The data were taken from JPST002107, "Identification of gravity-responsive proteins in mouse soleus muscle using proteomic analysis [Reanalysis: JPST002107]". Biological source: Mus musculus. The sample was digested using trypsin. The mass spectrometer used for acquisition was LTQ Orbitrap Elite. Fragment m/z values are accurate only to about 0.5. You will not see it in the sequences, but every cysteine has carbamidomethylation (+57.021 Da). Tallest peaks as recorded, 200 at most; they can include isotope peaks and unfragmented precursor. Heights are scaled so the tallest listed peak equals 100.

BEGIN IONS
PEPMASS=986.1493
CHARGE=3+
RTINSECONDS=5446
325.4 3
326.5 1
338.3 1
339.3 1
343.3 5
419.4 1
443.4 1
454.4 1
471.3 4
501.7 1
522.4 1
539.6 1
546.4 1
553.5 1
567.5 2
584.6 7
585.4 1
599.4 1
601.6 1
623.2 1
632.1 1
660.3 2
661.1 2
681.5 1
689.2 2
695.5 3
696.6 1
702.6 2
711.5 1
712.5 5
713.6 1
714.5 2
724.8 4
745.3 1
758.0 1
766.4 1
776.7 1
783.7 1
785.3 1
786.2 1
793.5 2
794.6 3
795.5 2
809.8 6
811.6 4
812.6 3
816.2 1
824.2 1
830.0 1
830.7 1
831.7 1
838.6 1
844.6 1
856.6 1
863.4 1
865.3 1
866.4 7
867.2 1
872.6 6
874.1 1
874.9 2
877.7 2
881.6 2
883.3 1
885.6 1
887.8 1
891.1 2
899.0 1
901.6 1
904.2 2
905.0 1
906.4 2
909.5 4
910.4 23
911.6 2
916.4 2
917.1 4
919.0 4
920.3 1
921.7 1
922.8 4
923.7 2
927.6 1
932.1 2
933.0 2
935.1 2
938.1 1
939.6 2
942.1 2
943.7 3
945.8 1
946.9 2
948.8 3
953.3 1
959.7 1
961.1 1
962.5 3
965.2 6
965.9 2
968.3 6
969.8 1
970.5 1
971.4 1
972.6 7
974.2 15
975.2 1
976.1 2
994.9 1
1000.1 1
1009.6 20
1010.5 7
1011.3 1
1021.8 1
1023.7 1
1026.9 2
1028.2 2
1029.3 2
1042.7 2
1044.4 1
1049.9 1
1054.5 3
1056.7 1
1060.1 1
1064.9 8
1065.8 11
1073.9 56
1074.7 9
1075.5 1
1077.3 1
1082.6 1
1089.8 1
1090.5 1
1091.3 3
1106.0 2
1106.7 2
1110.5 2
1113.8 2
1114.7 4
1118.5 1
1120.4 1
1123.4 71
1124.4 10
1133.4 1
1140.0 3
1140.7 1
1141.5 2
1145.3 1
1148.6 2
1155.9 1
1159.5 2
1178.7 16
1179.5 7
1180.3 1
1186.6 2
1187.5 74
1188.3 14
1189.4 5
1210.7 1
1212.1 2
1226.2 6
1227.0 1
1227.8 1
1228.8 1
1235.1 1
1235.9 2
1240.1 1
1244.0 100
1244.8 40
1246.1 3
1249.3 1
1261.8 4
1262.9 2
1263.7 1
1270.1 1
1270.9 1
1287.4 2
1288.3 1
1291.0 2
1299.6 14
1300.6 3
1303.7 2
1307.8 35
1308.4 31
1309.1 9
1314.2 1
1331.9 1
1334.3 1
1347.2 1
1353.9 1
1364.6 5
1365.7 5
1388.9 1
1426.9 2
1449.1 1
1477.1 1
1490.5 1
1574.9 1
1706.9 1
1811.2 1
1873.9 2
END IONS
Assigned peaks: y16^2 909.5 | y17^2 974.2 | y18^2 1009.6 | y19^2 1073.9 | y20^2 1123.4 | y21^2 1187.5 | y22^2 1244.0 | y23^2 1307.8 | b3 343.3 | b4 471.3 | b6 712.5 | b20^2 1091.3 | y23-NH3^2 1299.6 | y19-H2O^2 or y19-NH3^2 1064.9 | b6+i 713.6
Assignment: NDLQLQVQAEAEGLADAEERCDQLIK (99%)
Modifications: only the fixed ones
Mass error: +0.6 ppm
Share of listed intensity explained: 45%
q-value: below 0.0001
Protein's organism: Mus musculus
Measured neutral mass: 2955.426 Da